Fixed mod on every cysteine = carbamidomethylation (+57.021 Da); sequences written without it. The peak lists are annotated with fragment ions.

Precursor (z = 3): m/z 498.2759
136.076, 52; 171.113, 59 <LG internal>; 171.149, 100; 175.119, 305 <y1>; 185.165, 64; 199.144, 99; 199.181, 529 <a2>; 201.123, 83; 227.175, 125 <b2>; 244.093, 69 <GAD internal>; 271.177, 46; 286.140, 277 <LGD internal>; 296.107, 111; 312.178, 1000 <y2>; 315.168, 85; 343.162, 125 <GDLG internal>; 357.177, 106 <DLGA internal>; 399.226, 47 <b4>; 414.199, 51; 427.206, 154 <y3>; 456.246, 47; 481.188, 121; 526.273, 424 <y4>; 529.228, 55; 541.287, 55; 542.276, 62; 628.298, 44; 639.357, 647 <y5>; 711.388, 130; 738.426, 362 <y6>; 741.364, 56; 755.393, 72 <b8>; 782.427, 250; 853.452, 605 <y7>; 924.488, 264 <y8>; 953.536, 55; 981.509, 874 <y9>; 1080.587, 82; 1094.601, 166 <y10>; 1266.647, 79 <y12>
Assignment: LLGDLGADVIVDHR
Estimated confidence: very high
Theoretical neutral mass: 1491.8045 Da
Intensity explained: 79%
Source protein: Enoyl reductase (ER) domain-containing protein (g.39783, A0A1B6EYR4)

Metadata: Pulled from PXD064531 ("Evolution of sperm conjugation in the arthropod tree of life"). Sample conditions: organism: Cuerna striata; material: spermatostyles (pooled from several males); extract: SDS-PAGE gel slice, in-gel tryptic digest; fraction: gel slice 2. Digestion enzyme: trypsin. The measurements were made on Orbitrap Fusion Lumos.